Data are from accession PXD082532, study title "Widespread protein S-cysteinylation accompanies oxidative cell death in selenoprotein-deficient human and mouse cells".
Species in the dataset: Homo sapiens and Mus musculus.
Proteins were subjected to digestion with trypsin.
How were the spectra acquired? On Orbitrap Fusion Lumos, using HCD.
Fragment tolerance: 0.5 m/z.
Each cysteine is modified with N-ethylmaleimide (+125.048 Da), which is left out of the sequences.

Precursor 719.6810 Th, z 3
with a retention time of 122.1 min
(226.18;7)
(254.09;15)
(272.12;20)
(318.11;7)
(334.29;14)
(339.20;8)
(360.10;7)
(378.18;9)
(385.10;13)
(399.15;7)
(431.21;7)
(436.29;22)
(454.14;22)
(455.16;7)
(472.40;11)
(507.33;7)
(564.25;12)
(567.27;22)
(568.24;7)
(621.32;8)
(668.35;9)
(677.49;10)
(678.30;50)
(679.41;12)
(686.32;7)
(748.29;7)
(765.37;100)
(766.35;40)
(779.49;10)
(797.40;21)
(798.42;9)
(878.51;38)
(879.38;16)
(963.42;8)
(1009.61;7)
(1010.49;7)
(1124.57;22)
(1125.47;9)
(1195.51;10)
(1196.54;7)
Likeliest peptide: (ac)-AGTLSITEFADMLSGNAGGFR
Confidence: 85%
Modified residues: acetylation on the N-terminus; Error: +0.2 ppm; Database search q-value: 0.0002
Explained peaks: y4+ (436.29); y5+ (507.33); y6+ (621.32); y7+ (678.30); y8+ (765.37); y9+ (878.51); y10+ (1009.61); y11+ (1124.57); y12+ (1195.51); b3+ (272.12); b4+ (385.10); b7+ (686.32); y8-NH3+ (748.29); b3-H2O+ (254.09); b6-H2O+ (567.27); b7-H2O+ (668.35); b8-H2O+ (797.40); b6-H2O+ isotope (568.24); y7+ isotope (679.41); y8+ isotope (766.35); b8-H2O+ isotope (798.42); y9+ isotope (879.38); y11+ isotope (1125.47); y12+ isotope (1196.54)